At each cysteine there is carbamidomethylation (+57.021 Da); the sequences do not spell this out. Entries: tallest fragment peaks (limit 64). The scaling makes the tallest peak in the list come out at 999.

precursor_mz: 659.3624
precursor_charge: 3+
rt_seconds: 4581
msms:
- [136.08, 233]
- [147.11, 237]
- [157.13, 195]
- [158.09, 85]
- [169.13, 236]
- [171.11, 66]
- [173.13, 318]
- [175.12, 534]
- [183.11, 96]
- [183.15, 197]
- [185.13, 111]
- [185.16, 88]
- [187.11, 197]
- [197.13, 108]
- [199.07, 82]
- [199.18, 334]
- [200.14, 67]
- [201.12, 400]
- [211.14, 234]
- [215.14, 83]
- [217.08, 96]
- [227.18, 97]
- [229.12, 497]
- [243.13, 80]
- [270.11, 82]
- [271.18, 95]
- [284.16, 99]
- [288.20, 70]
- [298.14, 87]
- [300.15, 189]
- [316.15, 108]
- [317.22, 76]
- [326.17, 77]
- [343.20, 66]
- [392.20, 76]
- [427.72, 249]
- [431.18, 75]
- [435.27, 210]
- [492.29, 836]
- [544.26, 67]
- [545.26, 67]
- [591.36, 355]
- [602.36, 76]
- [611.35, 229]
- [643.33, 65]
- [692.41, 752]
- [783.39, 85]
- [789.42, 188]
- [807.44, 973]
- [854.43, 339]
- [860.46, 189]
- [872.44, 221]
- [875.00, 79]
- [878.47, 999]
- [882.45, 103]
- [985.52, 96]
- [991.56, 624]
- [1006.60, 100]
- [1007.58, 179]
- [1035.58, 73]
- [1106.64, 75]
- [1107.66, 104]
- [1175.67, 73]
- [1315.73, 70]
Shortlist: {"IDVTDVGTAILADTVGFIR": "confident"}
Elemental formula: C88H146N22O29 | Error: +1.4 ppm | Share of listed intensity explained: 70% | Bond coverage: 14 of 18 | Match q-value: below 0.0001 | Source protein: GTPase HflX (hflX, B6EMQ6) | Protein positions: 239-257 | Species: Aliivibrio salmonicida | Neutral mass: 1975.065 Da
What each peak is:
m/z 157.13: int AI-CO
m/z 158.09: y1-NH3
m/z 175.12: y1
m/z 185.13: int AI
m/z 199.07: int TD-H2O
m/z 199.18: int IL-CO
m/z 201.12: a2
m/z 217.08: int TD
m/z 227.18: int IL
m/z 229.12: b2
m/z 271.18: y2-NH3
m/z 288.20: y2
m/z 298.14: int DVT-H2O
m/z 300.15: int LAD
m/z 316.15: int DVT
m/z 343.20: int GTAI
m/z 431.18: int DVTD
m/z 435.27: y3
m/z 492.29: y4
m/z 544.26: b5
m/z 591.36: y5
m/z 643.33: b6
m/z 692.41: y6
m/z 783.39: b8-H2O
m/z 789.42: y7-H2O
m/z 807.44: y7
m/z 854.43: b9-H2O
m/z 860.46: y8-H2O
m/z 872.44: b9
m/z 878.47: y8
m/z 985.52: b10
m/z 991.56: y9
m/z 1175.67: y11
m/z 1315.73: y13-H2O

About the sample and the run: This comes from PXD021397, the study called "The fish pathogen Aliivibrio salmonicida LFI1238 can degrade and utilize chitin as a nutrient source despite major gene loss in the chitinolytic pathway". The sample was sourced from Aliivibrio salmonicida LFI1238. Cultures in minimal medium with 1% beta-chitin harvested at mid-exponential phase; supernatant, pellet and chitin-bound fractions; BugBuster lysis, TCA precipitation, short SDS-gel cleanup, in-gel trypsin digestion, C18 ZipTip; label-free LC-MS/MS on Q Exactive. Recorded for this sample: strain: LFI1238; medium: minimal medium with 1% beta-chitin as sole carbon source; time: mid-exponential phase. Digest: trypsin. Acquisition details: instrument Q Exactive, fragmentation HCD.